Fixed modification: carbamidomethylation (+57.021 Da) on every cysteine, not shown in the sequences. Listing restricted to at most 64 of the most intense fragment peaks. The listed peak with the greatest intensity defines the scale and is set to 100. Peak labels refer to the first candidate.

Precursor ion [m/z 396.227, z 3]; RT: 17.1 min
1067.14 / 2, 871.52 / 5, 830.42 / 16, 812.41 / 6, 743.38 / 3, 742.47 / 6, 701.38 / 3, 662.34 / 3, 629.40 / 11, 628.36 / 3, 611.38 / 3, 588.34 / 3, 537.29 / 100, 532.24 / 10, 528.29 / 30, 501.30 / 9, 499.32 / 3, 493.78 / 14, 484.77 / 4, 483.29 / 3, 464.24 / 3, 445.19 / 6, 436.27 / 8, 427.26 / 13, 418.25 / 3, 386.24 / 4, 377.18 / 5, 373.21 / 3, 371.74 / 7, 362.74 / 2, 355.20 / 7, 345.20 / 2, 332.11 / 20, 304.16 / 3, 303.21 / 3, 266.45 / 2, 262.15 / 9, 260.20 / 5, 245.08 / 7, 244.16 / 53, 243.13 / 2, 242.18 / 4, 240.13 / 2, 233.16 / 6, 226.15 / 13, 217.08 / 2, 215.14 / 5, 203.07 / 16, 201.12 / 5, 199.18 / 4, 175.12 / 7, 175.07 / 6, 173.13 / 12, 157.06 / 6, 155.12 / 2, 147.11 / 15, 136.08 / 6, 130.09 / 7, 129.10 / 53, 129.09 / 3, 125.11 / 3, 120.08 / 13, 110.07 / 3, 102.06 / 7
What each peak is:
m/z 147.11: y1 +K
m/z 244.16: y2 +P
m/z 373.21: y3 +E
m/z 501.30: y4 +K
m/z 629.40: y5 +K
m/z 742.47: y6 +L
m/z 371.74: y6^2+
m/z 871.52: y7 +E
m/z 436.27: y7^2+
m/z 493.78: y8^2+ +D
m/z 537.29: y9^2+ +S
m/z 201.12: b2 +LS
m/z 445.19: b4 +DE
m/z 129.10: y1-18
m/z 130.09: y1-17
m/z 226.15: y2-18
m/z 355.20: y3-18
m/z 483.29: y4-18
m/z 611.38: y5-18
m/z 362.74: y6-18^2+
m/z 427.26: y7-18^2+
m/z 484.77: y8-18^2+
m/z 528.29: y9-18^2+
m/z 173.13: a2
m/z 175.07: internal-SD-28
m/z 203.07: internal-SD
m/z 215.14: internal-EL-28
m/z 217.08: internal-DE-28
m/z 242.18: internal-LK
m/z 243.13: internal-EL
m/z 245.08: internal-DE
m/z 332.11: internal-SDE
m/z 386.24: internal-KKE
m/z 499.32: internal-ELKK
m/z 102.06: immonium E
Assignment: LSDELKKEPK (prob. 99%)
Modifications: none; Formula: C52H91N13O18; Theoretical neutral mass: 1185.6605 Da; Matched intensity: 77%; Bonds covered: 9 of 9; Taxon: Marchantia polymorpha; Observed mass: 1185.659 Da; Residues the ladder does not order: none

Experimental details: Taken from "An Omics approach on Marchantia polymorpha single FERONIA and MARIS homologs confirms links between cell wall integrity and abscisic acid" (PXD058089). The sample under study is from Marchantia polymorpha. Experimental condition: run type: fraction series; material: thallus with rhizoids; pooled conditions: Tak-1, Tak-2, Mpfer-1, Mpmri-1; extract: strong cation exchange fractionation; fraction: SCX fraction 8. The digestion used trypsin. Fragment spectra were generated by HCD and measured on Q Exactive Plus.